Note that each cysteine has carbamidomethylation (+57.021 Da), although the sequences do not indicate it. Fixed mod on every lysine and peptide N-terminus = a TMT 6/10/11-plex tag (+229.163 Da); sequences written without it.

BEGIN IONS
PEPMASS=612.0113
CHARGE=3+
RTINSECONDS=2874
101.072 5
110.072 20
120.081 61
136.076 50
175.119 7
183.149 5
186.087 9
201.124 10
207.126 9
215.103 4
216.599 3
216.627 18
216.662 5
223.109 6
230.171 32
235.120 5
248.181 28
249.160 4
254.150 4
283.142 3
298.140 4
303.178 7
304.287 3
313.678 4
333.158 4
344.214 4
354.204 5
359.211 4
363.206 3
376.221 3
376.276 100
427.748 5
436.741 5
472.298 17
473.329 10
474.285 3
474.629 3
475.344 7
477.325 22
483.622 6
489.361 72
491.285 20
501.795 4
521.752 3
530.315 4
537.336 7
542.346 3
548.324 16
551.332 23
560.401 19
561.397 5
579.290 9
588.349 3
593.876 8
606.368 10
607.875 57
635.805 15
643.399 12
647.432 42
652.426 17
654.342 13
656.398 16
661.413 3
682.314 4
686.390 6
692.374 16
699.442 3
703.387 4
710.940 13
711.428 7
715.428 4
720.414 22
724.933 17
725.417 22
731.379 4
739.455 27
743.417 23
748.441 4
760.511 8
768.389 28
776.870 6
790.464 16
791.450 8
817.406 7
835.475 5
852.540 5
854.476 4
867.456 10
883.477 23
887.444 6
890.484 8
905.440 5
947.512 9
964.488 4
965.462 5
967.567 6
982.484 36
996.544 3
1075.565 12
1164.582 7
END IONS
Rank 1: NFYNVDISYLK
ID confidence: near certain
Lower-ranked matches: none
Elemental formula: C81[13C]8H134N16[15N]2O23; Calculated monoisotopic mass: 1833.0078 Da; Precursor error: +2.3 ppm; Cleavages seen: 10 of 10; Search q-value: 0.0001; Residues whose order the peaks leave open: none
Peak identities:
ion	m/z
immonium F	120.081
immonium Y	136.076
whole tag	230.171
b1	344.214
y1	376.276
y2	489.361
b2	491.285
y3	652.426
b3	654.342
y4	739.455
b4	768.389
y5	852.540
b5	867.456
b6-NH3	965.462
y6	967.567
b6	982.484
b8-H2O	1164.582

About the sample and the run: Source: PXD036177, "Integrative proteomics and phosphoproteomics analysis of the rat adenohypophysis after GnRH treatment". The sample is from Rattus norvegicus. Recorded for this sample: material: adenohypophysis; multiplexed conditions: negative control and GnRH (gonadorelin) treated. Enzymatic digestion was performed using trypsin. Acquisition details: instrument Q Exactive HF, fragmentation HCD.